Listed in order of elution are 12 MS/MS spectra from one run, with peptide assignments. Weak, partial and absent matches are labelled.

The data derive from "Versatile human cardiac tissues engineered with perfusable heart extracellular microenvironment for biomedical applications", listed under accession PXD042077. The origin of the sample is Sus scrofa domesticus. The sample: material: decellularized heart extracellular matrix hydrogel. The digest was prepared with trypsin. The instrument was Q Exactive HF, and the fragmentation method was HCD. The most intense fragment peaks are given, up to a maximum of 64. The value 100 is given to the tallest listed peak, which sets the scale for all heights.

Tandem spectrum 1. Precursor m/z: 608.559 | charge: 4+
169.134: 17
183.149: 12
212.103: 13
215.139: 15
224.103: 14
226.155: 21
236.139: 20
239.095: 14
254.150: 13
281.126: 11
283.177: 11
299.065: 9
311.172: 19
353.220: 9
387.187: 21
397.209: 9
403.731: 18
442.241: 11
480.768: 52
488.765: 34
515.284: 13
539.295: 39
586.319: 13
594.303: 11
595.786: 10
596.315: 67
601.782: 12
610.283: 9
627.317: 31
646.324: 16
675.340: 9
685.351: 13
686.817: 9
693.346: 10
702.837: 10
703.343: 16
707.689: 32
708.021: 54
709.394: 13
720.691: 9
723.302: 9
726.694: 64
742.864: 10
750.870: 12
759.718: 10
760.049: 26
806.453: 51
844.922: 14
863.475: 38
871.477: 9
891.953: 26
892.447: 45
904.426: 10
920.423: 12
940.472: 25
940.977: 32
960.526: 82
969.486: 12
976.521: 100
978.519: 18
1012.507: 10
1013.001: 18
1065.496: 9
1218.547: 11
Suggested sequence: GPVGPSGPP[Oxidation]GKDGASGHPGPIGPP[Oxidation]GPR (uncertain) or GPVGPSGPPGKDGASGHP[Oxidation]GPIGPP[Oxidation]GPR (outside chance)
The peaks do not settle the modification site.
Matched peaks (best match): {"a3": 226.155, "b3-H2O": 236.139, "b3": 254.150, "a4": 283.177, "b4": 311.172, "y8++": 403.731, "y4": 442.241, "y10++": 480.768, "y5": 539.295, "y26++++": 594.303, "b14++": 595.786, "y6": 596.315, "y20+++": 627.317, "y21+++": 646.324, "y22+++": 675.340, "y15++": 685.351, "y23+++": 707.689, "y23+++ isotope": 708.021, "y7": 709.394, "b25+++": 720.691, "y24+++": 726.694, "y16++": 742.864, "y25+++": 759.718, "y25+++ isotope": 760.049, "y8": 806.453, "y9": 863.475, "y19++": 891.953, "y20++": 940.472, "y20++ isotope": 940.977, "y10": 960.526, "y22++": 1012.507, "y22++ isotope": 1013.001}

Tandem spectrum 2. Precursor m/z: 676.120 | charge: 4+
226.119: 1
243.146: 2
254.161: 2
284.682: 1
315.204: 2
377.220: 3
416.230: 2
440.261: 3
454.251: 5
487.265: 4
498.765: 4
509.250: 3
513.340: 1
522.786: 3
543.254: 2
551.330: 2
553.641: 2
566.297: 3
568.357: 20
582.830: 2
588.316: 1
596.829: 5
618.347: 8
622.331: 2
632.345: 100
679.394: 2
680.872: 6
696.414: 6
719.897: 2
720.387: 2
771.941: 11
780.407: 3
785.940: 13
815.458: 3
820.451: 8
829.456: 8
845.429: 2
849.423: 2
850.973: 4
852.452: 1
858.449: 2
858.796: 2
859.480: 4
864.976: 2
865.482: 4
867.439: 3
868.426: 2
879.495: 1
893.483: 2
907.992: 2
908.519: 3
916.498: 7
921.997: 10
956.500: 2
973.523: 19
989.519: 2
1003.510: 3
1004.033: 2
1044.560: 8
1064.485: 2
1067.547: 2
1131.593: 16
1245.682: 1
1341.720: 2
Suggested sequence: [Carbamidomethyl]-REEAPSLRPVAPPISAGGYQPRPAK (uncertain) or RE[Carbamidomethyl]EAPSLRPVAPPISAGGYQPRPAK (outside chance) or REE[Carbamidomethyl]APSLRPVAPPISAGGYQPRPAK (outside chance)
The peaks do not settle the modification site.
Matched peaks (best match): {"QP internal": 226.119, "RP internal": 254.161, "y5++": 284.682, "y3": 315.204, "b12+++": 454.251, "y9++": 487.265, "b8++": 498.765, "y10++": 522.786, "b4": 543.254, "y5-NH3": 551.330, "y11++": 566.297, "y5": 568.357, "b10-NH3++": 588.316, "b10++": 596.829, "b11++": 632.345, "y6-NH3": 679.394, "b12++": 680.872, "y6": 696.414, "y14++": 719.897, "b13-H2O++": 720.387, "b14++": 785.940, "b15-H2O++": 820.451, "b15++": 829.456, "b24+++": 852.452, "y7": 859.480, "b16++": 864.976, "b16++ isotope": 865.482, "b17++": 893.483, "y8": 916.498, "b18++": 921.997, "y9-NH3": 956.500, "y9": 973.523, "y10": 1044.560, "b20++": 1067.547, "y11": 1131.593, "b11-H2O": 1245.682, "y13": 1341.720}

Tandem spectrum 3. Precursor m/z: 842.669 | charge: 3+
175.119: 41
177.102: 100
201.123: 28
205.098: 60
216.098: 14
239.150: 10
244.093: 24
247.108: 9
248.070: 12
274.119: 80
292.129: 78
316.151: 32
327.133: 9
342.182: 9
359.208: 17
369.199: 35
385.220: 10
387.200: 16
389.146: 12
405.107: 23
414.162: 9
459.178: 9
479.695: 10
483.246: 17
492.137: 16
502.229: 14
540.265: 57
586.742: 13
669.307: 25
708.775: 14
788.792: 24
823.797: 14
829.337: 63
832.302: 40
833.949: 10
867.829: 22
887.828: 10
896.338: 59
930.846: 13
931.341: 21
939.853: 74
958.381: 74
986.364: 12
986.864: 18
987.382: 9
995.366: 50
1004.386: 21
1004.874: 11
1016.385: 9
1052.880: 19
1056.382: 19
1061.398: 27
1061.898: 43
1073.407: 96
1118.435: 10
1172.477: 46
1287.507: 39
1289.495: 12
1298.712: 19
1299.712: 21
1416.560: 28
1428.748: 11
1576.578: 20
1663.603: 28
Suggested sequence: GFSLDQSGASC[Carbamidomethyl]EDVDEC[Carbamidomethyl]EGNH[Carbamidomethyl]R (probable)
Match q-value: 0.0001
Matched peaks: {"y1": 175.119, "a2": 177.102, "SL internal": 201.123, "b2": 205.098, "QS internal": 216.098, "DQ internal": 244.093, "SC[Carbamidomethyl] internal": 248.070, "b3-H2O": 274.119, "b3": 292.129, "SLD internal": 316.151, "y2": 369.199, "b4-H2O": 387.200, "C[Carbamidomethyl]ED internal": 405.107, "y7++": 479.695, "y3": 483.246, "SC[Carbamidomethyl]ED internal": 492.137, "b5-H2O": 502.229, "y4": 540.265, "y9++": 586.742, "y5": 669.307, "y11++": 708.775, "y12++": 788.792, "y13-NH3++": 823.797, "y6": 829.337, "y13++": 832.302, "y14++": 867.829, "y15-NH3++": 887.828, "y15++": 896.338, "y16-H2O++": 930.846, "y16-NH3++": 931.341, "y16++": 939.853, "y7": 958.381, "y17-NH3++": 995.366, "y18-NH3++": 1052.880, "y8-NH3": 1056.382, "y18++": 1061.398, "y18++ isotope": 1061.898, "y8": 1073.407, "y9": 1172.477, "y10": 1287.507, "y12": 1576.578, "y13": 1663.603}

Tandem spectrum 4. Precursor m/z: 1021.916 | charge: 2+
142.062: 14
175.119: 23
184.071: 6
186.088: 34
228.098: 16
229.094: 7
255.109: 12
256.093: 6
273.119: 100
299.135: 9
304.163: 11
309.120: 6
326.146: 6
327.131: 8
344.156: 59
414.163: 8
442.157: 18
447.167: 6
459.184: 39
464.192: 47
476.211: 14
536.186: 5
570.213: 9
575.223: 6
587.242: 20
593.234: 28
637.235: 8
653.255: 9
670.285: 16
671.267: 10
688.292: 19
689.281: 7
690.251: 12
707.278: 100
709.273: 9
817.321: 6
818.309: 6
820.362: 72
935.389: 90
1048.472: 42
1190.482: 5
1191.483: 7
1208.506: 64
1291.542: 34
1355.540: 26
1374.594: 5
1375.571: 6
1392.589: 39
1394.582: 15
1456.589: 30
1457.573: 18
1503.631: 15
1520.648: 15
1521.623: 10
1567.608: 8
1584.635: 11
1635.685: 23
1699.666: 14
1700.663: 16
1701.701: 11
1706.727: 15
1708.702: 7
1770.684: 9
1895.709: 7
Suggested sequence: [Carbamidomethyl]-TNADQTM[Oxidation]C[Carbamidomethyl]LDINEC[Carbamidomethyl]ER (uncertain)
Matched peaks: {"y1": 175.119, "NA internal": 186.088, "b2-H2O": 255.109, "b2-NH3": 256.093, "b2": 273.119, "y2": 304.163, "b3-H2O": 326.146, "b3-NH3": 327.131, "b3": 344.156, "b4-NH3": 442.157, "y3-NH3": 447.167, "b4": 459.184, "y3": 464.192, "M[Oxidation]C[Carbamidomethyl]LD internal": 536.186, "b5-NH3": 570.213, "y4-H2O": 575.223, "b5": 587.242, "y4": 593.234, "b6-H2O": 670.285, "b6-NH3": 671.267, "b6": 688.292, "y5-NH3": 690.251, "y5": 707.278, "b7-H2O": 817.321, "y6": 820.362, "y7": 935.389, "y8": 1048.472, "y9-NH3": 1191.483, "y9": 1208.506, "y10-CH4SO": 1291.542, "y10": 1355.540, "y11-CH4SO": 1392.589, "y11": 1456.589, "y12-CH4SO": 1520.648, "y12-NH3": 1567.608, "y12": 1584.635, "y13": 1699.666, "y13 isotope": 1700.663}

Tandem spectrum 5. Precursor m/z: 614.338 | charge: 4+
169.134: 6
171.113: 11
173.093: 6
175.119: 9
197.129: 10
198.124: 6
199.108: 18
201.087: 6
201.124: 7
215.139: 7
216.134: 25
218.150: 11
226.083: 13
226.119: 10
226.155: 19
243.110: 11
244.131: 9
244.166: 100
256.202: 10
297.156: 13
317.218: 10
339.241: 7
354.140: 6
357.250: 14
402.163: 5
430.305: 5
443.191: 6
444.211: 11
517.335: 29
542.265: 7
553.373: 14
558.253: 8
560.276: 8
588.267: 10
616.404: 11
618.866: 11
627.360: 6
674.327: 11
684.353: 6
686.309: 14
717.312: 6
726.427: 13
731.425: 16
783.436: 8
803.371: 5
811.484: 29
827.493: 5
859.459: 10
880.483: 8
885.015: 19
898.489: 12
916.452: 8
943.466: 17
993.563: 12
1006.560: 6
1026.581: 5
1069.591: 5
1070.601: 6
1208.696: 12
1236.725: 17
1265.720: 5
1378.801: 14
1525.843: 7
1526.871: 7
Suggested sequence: [Carbamidomethyl]-VSAENQFGISKPLKSEEPVIPK (favoured)
Matched peaks: {"PV-CO internal": 169.134, "GI internal": 171.113, "AE-CO internal": 173.093, "PV internal": 197.129, "AE internal": 201.087, "IS internal": 201.124, "a2": 216.134, "b2-H2O": 226.119, "y2-H2O": 226.155, "NQ internal": 243.110, "b2": 244.131, "y2": 244.166, "b3-H2O": 297.156, "y3-H2O": 339.241, "y3": 357.250, "SAEN internal": 402.163, "AENQ internal": 443.191, "b4": 444.211, "y5": 553.373, "b5": 558.253, "y11++": 618.866, "PLKSEE internal": 684.353, "b6": 686.309, "y13++": 726.427, "y15++": 811.484, "y8-H2O": 880.483, "y16++": 885.015, "y8": 898.489, "y9": 1026.581, "y11": 1236.725}

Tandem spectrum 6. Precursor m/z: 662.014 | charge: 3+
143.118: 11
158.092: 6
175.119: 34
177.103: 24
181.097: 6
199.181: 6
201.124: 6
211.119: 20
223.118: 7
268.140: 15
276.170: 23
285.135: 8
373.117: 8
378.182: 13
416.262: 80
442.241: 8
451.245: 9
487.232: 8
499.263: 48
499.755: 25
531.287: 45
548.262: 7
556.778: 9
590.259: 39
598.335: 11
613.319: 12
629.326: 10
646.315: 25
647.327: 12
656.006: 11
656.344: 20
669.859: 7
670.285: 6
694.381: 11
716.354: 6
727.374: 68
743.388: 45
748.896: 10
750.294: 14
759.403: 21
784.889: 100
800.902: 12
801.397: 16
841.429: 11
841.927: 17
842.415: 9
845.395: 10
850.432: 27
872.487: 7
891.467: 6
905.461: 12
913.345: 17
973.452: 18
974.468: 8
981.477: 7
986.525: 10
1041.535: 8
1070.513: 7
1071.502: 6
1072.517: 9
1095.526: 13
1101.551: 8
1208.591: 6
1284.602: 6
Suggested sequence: [Carbamidomethyl]-ARVDVERDNLLDDLQR (favoured)
Matched peaks: {"y1-NH3": 158.092, "y1": 175.119, "b2-NH3": 268.140, "y3": 416.262, "b7++": 442.241, "b4": 499.263, "b8++": 499.755, "y4": 531.287, "b9-NH3++": 548.262, "b9++": 556.778, "b5": 598.335, "b10++": 613.319, "y10++": 629.326, "y5": 646.315, "p-H2O+++": 656.006, "p-NH3+++": 656.344, "b11++": 669.859, "b6": 727.374, "y12++": 743.388, "y6": 759.403, "b13++": 784.889, "y13++": 800.902, "y13++ isotope": 801.397, "b14++": 841.429, "y14-NH3++": 841.927, "y14++": 850.432, "y7": 872.487, "b15++": 905.461, "b8-NH3": 981.477, "y8": 986.525, "b9-NH3": 1095.526, "y9": 1101.551, "b10-NH3": 1208.591}

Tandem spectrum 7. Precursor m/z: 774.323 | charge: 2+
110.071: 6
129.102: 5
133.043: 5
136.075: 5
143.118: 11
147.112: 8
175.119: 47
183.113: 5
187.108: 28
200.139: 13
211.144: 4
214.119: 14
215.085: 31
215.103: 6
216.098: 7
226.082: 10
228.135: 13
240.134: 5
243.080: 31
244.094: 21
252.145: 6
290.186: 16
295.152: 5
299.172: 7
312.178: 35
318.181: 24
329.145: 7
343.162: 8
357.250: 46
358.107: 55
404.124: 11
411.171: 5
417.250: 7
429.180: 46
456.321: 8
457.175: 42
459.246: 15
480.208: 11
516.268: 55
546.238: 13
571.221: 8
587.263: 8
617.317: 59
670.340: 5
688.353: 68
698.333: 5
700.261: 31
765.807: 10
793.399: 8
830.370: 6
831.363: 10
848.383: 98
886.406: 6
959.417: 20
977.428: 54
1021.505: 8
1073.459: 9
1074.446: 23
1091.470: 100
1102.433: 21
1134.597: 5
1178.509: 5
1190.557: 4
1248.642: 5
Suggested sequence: C[Pyro-carbamidomethyl]VDVNEC[Carbamidomethyl]ATGFHR (favoured)
Matched peaks: {"imm(H)": 110.071, "imm(C(cam))": 133.043, "y1": 175.119, "VD-CO internal": 187.108, "VN internal": 214.119, "a2": 215.085, "VD internal": 215.103, "NE-CO internal": 216.098, "NE-H2O internal": 226.082, "b2": 243.080, "NE internal": 244.094, "y2-NH3": 295.152, "y2": 312.178, "DVN internal": 329.145, "VNE internal": 343.162, "b3": 358.107, "NEC[Carbamidomethyl] internal": 404.124, "a4": 429.180, "b4": 457.175, "y3": 459.246, "y8-H2O++": 480.208, "y4": 516.268, "y9++": 546.238, "b5": 571.221, "y10-NH3++": 587.263, "y5": 617.317, "y6-H2O": 670.340, "y6": 688.353, "b6": 700.261, "p-NH3++": 765.807, "y7-H2O": 830.370, "y7-NH3": 831.363, "y7": 848.383, "y8-H2O": 959.417, "y8": 977.428, "y9-H2O": 1073.459, "y9-NH3": 1074.446, "y9": 1091.470}

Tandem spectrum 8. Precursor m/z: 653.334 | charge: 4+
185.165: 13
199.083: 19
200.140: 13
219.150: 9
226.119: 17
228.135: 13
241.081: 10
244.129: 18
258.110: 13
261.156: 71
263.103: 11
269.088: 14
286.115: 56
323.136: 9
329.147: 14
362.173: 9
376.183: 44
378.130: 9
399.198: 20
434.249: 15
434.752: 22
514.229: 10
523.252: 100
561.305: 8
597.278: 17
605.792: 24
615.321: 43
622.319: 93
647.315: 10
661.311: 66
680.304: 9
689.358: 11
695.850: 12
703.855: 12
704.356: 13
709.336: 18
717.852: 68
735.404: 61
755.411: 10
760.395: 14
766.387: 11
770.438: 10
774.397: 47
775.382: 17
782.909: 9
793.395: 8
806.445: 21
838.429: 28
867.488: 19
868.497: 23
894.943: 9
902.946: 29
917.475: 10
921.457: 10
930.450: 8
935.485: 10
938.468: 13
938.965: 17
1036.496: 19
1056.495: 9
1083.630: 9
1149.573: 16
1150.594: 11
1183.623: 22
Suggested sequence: [Carbamidomethyl]-NNIDKLEGDHQLIQEALVFDNK (favoured)
Matched peaks: {"NI-CO internal": 200.140, "NI internal": 228.135, "y2-NH3": 244.129, "QE internal": 258.110, "y2": 261.156, "FD internal": 263.103, "b2-NH3": 269.088, "b2": 286.115, "QEA internal": 329.147, "VFD internal": 362.173, "y3": 376.183, "b3": 399.198, "b4": 514.229, "y4": 523.252, "b10++": 597.278, "y5": 622.319, "b11++": 661.311, "b12-NH3++": 709.336, "b12++": 717.852, "y6": 735.404, "b6": 755.411, "b13++": 774.397, "y7": 806.445, "b14++": 838.429, "b15++": 902.946, "y8-H2O": 917.475, "y8": 935.485, "b16++": 938.468, "b16++ isotope": 938.965, "b9": 1056.495}

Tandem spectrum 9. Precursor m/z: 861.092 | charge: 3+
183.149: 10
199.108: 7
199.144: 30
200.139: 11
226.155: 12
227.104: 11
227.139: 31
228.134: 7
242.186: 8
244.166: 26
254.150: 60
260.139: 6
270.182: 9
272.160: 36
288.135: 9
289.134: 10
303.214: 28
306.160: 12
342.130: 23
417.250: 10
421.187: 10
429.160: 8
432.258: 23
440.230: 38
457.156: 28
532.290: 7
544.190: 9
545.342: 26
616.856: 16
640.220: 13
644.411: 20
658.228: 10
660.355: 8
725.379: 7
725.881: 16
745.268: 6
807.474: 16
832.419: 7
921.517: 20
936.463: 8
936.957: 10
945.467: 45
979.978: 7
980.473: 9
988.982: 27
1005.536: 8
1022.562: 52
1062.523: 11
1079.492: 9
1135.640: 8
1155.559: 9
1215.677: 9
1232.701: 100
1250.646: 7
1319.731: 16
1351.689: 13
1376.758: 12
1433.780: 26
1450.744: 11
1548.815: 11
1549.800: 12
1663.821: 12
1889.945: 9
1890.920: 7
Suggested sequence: [Carbamidomethyl]-LTWFSPEDDGGSPITNYVIEKR (favoured)
Matched peaks: {"PE-CO internal": 199.108, "PE internal": 227.104, "a2": 244.166, "b2-H2O": 254.150, "TW-CO internal": 260.139, "b2": 272.160, "TW internal": 288.135, "y2": 303.214, "PED internal": 342.130, "WFS internal": 421.187, "SPED internal": 429.160, "y3": 432.258, "b3-H2O": 440.230, "PEDD internal": 457.156, "y4": 545.342, "y10++": 616.856, "y5": 644.411, "y6": 807.474, "y15++": 832.419, "y7": 921.517, "y17-H2O++": 936.463, "y17-NH3++": 936.957, "y17++": 945.467, "y18-H2O++": 979.978, "y18-NH3++": 980.473, "y18++": 988.982, "y8-NH3": 1005.536, "y8": 1022.562, "y19++": 1062.523, "y9": 1135.640, "y20++": 1155.559, "y10-NH3": 1215.677, "y10": 1232.701, "y11": 1319.731, "y12": 1376.758, "y13": 1433.780, "y14": 1548.815, "y15": 1663.821}

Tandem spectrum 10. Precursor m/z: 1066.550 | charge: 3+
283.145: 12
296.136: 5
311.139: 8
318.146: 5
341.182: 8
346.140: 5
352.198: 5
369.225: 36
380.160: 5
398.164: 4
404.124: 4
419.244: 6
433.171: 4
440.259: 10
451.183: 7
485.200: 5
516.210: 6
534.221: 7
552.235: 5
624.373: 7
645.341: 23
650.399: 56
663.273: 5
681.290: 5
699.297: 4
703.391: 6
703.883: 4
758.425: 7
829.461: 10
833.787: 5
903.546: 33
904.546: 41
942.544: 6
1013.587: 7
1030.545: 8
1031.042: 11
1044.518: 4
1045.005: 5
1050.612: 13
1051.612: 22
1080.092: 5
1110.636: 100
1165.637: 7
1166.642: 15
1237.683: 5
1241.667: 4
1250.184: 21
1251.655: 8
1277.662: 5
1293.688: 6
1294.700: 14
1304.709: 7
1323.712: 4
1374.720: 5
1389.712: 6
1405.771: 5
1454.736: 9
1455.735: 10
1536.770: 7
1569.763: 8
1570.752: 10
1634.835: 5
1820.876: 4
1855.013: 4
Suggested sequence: TSFDTFPDKVAIQLNDTH[Carbamidomethyl]PALAIPELMR (probable)
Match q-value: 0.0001
Matched peaks: {"b3-H2O": 318.146, "PDK internal": 341.182, "y3": 419.244, "b4-H2O": 433.171, "b4": 451.183, "b5-H2O": 534.221, "b5": 552.235, "PDKVAI internal": 624.373, "y5": 645.341, "b6-H2O": 681.290, "b6": 699.297, "y12++": 703.391, "y6": 758.425, "y7": 829.461, "y8": 942.544, "y9": 1013.587, "y18++": 1030.545, "y18++ isotope": 1031.042, "b18++": 1044.518, "y19++": 1080.092, "y10": 1110.636, "y22-NH3++": 1241.667, "y22++": 1250.184, "y11": 1304.709, "y23++": 1323.712, "y12": 1405.771, "y14": 1634.835}

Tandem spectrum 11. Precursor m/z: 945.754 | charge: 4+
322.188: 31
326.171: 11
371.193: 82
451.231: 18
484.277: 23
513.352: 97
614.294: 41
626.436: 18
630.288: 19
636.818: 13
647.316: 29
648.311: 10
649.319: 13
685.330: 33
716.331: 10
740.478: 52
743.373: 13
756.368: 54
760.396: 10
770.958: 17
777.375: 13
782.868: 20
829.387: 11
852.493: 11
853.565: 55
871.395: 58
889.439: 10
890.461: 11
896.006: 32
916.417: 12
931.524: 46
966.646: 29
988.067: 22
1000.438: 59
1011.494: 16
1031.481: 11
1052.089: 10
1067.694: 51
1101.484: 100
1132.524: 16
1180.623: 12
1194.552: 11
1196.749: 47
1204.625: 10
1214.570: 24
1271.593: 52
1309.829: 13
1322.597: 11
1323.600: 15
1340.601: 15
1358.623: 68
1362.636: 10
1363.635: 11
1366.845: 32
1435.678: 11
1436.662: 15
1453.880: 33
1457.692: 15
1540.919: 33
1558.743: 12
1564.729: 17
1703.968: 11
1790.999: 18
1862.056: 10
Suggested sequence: [Carbamidomethyl]-IAELC[Carbamidomethyl]ANSIKDYELQLASYSSGLETLLNIPIKR (favoured)
Matched peaks: {"b3": 371.193, "b4": 484.277, "y4": 513.352, "y5": 626.436, "b11++": 636.818, "y6": 740.478, "y14++": 770.958, "b13++": 782.868, "b7": 829.387, "y15++": 852.493, "y7": 853.565, "y16++": 896.006, "b8": 916.417, "y17++": 931.524, "y8": 966.646, "y18++": 988.067, "b9-H2O": 1011.494, "y19++": 1052.089, "y9": 1067.694, "y10": 1196.749, "y11": 1309.829, "y12": 1366.845, "b12": 1435.678, "y13": 1453.880, "y14": 1540.919, "b13": 1564.729, "y15": 1703.968, "y16": 1790.999, "y17": 1862.056}

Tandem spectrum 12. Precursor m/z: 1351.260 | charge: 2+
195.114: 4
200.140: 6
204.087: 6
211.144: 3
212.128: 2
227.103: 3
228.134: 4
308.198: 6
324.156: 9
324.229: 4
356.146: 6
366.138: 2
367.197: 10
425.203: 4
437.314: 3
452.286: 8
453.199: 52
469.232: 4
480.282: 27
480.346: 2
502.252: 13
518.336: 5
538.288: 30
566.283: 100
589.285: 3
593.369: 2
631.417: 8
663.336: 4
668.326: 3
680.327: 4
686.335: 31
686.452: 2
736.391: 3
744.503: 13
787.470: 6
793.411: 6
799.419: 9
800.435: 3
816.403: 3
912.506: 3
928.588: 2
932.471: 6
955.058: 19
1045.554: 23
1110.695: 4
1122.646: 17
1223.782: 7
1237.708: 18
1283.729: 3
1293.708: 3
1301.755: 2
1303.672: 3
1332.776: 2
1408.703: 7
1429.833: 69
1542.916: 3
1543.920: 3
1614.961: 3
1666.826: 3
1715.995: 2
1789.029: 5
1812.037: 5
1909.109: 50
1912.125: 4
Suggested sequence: [Carbamidomethyl]-AVPPEEIPPTAIPPIPLLLPSPEEK (favoured)
Matched peaks: {"a2": 200.140, "b2": 228.134, "IPP internal": 308.198, "PPE internal": 324.156, "IPL internal": 324.229, "PEE internal": 356.146, "PPTA internal": 367.197, "IPLL internal": 437.314, "PPEE internal": 453.199, "PEEI internal": 469.232, "PPTAI internal": 480.282, "y4": 502.252, "PPIPL internal": 518.336, "PPEEI internal": 566.283, "y5": 589.285, "PPIPLL internal": 631.417, "PPEEIP internal": 663.336, "y6-H2O": 668.326, "b6": 680.327, "y6": 686.335, "b7": 793.411, "y7": 799.419, "y8": 912.506, "y18++": 955.058, "y10": 1122.646, "y23++": 1237.708, "y12": 1332.776, "y13": 1429.833, "y14": 1542.916, "y14 isotope": 1543.920, "y18": 1909.109}